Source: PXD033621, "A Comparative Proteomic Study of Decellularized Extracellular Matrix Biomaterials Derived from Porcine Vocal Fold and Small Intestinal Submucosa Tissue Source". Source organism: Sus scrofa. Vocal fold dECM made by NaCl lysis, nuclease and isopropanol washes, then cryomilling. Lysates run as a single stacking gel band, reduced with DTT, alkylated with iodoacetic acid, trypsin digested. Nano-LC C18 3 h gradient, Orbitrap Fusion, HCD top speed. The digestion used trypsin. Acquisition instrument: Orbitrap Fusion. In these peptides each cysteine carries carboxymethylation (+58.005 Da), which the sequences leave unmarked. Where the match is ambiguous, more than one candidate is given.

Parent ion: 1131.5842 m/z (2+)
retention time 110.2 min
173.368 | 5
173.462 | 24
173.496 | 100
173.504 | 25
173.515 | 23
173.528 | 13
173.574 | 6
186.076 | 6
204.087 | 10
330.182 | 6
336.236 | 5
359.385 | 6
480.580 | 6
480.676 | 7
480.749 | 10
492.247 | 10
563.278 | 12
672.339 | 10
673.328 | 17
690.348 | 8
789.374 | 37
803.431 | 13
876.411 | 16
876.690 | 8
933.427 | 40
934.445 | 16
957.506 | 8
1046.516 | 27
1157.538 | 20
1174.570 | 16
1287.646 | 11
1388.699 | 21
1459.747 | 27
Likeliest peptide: ISFIDNIATLQLGSPEASNSGK - firm, 99%
Modifications: none | Molecular formula: C98H160N26O35 | Mass error: -0.0 ppm | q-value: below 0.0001 | Order taken from the database: I1-N6, P15-E16, S18-K22
Annotation: 330.182 -> b3-H2O, 492.247 -> y5, 563.278 -> y6, 672.339 -> b6-H2O, 673.328 -> b6-NH3, 690.348 -> b6, 789.374 -> y8, 803.431 -> b7, 876.411 -> y9, 933.427 -> y10, 957.506 -> b9-H2O, 1046.516 -> y11, 1157.538 -> y12-NH3, 1174.570 -> y12, 1287.646 -> y13, 1388.699 -> y14, 1459.747 -> y15